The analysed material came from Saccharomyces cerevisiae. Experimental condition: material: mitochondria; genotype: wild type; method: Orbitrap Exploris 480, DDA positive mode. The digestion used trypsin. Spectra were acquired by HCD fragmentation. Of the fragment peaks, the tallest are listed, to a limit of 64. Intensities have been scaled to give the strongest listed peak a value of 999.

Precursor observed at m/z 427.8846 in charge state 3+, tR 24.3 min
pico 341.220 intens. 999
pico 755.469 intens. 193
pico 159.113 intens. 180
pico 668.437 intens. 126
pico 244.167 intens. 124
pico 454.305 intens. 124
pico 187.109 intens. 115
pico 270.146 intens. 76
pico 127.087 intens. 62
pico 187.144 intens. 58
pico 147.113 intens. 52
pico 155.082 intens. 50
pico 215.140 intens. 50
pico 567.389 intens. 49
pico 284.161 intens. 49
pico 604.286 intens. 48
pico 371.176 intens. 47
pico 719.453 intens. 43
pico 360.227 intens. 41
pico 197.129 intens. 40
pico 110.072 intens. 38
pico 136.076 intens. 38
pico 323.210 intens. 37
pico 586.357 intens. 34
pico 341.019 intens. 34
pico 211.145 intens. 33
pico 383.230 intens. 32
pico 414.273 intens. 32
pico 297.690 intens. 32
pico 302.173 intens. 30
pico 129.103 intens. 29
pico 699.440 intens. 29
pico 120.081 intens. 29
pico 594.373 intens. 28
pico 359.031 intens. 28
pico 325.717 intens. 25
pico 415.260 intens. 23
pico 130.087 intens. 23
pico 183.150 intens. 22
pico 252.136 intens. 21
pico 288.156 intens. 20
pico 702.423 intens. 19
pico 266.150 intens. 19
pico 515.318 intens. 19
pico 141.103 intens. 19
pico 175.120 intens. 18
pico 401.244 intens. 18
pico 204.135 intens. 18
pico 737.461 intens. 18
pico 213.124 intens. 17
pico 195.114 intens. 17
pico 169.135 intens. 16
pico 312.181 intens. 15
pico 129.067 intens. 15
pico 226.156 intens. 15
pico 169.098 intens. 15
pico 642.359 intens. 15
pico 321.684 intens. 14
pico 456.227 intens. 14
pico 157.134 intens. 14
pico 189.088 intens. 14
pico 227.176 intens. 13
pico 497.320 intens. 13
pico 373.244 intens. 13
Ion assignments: y1 +R at 175.120 | y2 +H at 312.181 | y4 +YE at 604.286 | y5++ +H at 371.176 | y7++ +GI at 456.227 | imm(H) at 110.072 | imm(Y) at 136.076
Proposed peptide: EQLGIHYEHR
Assignment confidence: tentative, 55%
Alternatives: none
Observed mass: 1280.632 Da